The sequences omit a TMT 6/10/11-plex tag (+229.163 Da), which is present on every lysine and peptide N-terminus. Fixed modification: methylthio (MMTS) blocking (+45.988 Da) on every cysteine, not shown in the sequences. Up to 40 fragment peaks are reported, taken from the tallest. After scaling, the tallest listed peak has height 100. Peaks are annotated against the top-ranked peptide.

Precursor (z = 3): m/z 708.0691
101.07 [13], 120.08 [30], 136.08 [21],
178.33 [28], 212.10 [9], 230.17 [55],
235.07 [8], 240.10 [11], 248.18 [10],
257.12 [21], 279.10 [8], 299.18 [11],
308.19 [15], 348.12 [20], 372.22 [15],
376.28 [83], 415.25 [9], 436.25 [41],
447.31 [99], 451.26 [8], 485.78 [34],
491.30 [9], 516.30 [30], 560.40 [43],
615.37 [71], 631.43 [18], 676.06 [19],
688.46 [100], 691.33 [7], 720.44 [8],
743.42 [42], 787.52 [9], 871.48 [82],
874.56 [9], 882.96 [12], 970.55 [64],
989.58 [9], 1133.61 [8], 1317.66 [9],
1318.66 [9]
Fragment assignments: 376.28 = y1 +K, 447.31 = y2 +A, 560.40 = y3 +L, 631.43 = y4 +A, 688.46 = y5 +G, 787.52 = y6 +V, 874.56 = y7 +S, 989.58 = y8 +N[Deamidated], 415.25 = b2 +GQ, 516.30 = b3 +T, 615.37 = b4 +V, 743.42 = b5 +Q, 871.48 = b6 +Q, 970.55 = b7 +V, 1133.61 = b8 +Y, 1317.66 = b10-H2O, 257.12 = internal QQ, 279.10 = internal YN[Deamidated], 101.07 = immonium Q, 136.08 = immonium Y, 230.17 = whole tag, 1318.66 = b10-H2O 13C
Likeliest peptide: GQTVQQVYN[Deamidated]SVGALAK
Est. probability: 95%
PTMs: deamidation on N9
Elemental formula: C88[13C]8H158N22[15N]2O29
Mass error: +0.9 ppm
Intensity explained: 73%
Backbone bonds with an ion: 14 of 15
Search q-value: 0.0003
Neutral mass: 2121.185 Da
Order taken from the database: G1-Q2

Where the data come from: In terms of species, the sample is from Mus musculus. Sample conditions: strain: C57BL/6J; material: quadriceps muscle; extract: TiO2 phosphopeptide enrichment (acetyl-lysine flow-through); sex: male; mixed groups: young, aged, aged + Corylin, pooled reference. enzyme=trypsin. Acquisition was done on Orbitrap Fusion Lumos.